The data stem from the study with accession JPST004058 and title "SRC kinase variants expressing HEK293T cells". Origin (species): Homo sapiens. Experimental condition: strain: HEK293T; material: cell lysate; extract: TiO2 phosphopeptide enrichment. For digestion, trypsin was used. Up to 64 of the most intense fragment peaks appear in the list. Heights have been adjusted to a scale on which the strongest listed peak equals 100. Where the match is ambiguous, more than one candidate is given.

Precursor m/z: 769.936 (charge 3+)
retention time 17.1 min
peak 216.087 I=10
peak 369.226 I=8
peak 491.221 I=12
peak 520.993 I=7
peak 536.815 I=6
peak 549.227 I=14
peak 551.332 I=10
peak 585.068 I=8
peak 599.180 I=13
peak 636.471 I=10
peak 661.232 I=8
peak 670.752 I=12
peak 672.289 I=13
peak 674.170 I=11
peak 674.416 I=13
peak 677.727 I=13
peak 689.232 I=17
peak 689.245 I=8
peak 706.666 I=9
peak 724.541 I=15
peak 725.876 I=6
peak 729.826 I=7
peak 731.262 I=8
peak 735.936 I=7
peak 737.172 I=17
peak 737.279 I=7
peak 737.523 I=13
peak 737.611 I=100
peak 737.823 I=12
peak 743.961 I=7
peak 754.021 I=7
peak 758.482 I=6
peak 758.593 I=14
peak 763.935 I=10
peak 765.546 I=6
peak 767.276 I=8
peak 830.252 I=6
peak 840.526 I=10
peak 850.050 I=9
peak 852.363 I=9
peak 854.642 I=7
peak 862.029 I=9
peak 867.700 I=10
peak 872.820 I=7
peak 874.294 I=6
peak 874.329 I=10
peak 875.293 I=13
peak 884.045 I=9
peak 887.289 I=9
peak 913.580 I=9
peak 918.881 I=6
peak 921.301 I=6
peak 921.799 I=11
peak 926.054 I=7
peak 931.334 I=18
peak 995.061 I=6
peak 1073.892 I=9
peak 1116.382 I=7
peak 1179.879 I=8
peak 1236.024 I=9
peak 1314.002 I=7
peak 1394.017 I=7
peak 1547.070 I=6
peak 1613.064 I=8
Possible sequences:
1) HKQS(ph)PGHQDS(ph)DS(ph)DLS(ph)PPR | 45%
Measured neutral mass: 2306.786 Da
Annotated peaks:
y3 369.226
y5-H3PO4 551.332
b11(2+) 689.232
p-H3PO4(3+) 737.279
p-H2O(3+) 763.935
b13(2+) 830.252
b7 852.363
y14(2+) 874.294
b15-H3PO4(2+) 921.301
b15-H3PO4(2+)+i 921.799
y7 931.334